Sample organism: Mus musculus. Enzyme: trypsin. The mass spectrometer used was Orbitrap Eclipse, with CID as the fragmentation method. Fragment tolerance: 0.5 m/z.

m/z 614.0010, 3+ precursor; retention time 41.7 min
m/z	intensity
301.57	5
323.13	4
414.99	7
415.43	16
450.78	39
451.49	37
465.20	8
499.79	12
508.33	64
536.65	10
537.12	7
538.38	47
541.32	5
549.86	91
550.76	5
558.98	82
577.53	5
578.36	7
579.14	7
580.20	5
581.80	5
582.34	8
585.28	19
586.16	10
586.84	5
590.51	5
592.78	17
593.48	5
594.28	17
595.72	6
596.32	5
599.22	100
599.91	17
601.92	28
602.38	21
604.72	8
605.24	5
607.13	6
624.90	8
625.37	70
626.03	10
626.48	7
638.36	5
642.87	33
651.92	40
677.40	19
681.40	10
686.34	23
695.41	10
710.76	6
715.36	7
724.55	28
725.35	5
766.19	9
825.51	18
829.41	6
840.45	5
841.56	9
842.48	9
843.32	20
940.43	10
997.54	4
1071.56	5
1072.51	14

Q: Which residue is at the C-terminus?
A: Lysine, K.

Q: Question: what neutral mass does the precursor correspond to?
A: That works out to 1838.981 Da: (m/z − 1.00728) × 3.

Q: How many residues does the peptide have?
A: Residues: 11.

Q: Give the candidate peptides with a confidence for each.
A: (+304.21)-C(+57.02)HLNADTVSSK(+304.21), probability 0.99

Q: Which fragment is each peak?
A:
451.49  y1
538.38  y2
625.37  y3
724.55  y4
825.51  y5
940.43  y6
465.20  b1
602.38  b2
715.36  b3
829.41  b4
415.43  b4++
450.78  b5++
508.33  b6++
558.98  b7++
651.92  b9++
695.41  b10++
997.54  b6-H2O
549.86  b7-H2O++
599.22  b8-H2O++
642.87  b9-H2O++
686.34  b10-H2O++
725.35  y4 13C